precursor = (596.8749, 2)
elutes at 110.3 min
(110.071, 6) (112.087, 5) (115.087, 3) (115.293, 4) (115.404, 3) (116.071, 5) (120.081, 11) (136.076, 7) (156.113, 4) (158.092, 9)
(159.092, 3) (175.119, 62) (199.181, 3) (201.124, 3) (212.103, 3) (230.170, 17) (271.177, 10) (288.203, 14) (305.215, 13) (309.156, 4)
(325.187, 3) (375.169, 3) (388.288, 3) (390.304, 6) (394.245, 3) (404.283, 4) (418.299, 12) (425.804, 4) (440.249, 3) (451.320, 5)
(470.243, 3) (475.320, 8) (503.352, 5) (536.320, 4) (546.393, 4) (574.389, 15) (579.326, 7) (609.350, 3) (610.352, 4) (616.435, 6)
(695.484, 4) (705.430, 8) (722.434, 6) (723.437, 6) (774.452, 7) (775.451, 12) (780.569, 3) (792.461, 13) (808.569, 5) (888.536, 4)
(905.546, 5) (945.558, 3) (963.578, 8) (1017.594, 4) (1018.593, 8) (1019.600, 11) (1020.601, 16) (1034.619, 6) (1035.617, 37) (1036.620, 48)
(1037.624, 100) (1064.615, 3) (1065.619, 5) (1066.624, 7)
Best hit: (tmtpro)-IGVMSLIR [very strong, 99%]
Mods: a TMTpro tag on the N-terminus
Elemental formula: C47[13C]7H98N12[15N]2O13S
Matched intensity: 33%
Backbone bonds with an ion: 7 of 7
Species: Homo sapiens
Measured neutral mass: 1191.735 Da
Order not shown by the fragments: none
Ion assignments:
y1 +R	175.119
y2 +I	288.203
y7	775.451
b1 +(tmtpro)-I	418.299
b2 +G	475.320
b3 +V	574.389
b4 +M	705.430
b5 +S	792.461
b6 +L	905.546
y1-NH3	158.092
y2-NH3	271.177
b5-H2O	774.452
a1	390.304
a3	546.393
int GVMS	375.169
immonium R-NH3	112.087
intact tag	305.215

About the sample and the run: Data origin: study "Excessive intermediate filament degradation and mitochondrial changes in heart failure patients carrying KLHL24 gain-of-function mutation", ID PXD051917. In terms of species, the sample is from Homo sapiens. The study asks how a gain-of-function mutation in the ubiquitin ligase adaptor KLHL24 causes heart failure. It compares patient-derived induced pluripotent stem cell cardiomyocytes carrying the mutation with gene-repaired isogenic controls by TMT proteomics, and patient left ventricle tissue with control tissue by label-free proteomics. Cardiomyocytes were lysed in SDS, reduced, alkylated, digested with trypsin, labelled with TMTpro, pooled and split into 20 high-pH fractions. FFPE heart tissue was digested label-free. Both were run on nanoLC C18 with Orbitrap Exploris 480 DDA. Protein cleavage by trypsin. Tandem mass spectra were obtained on Orbitrap Exploris 480 by means of HCD fragmentation.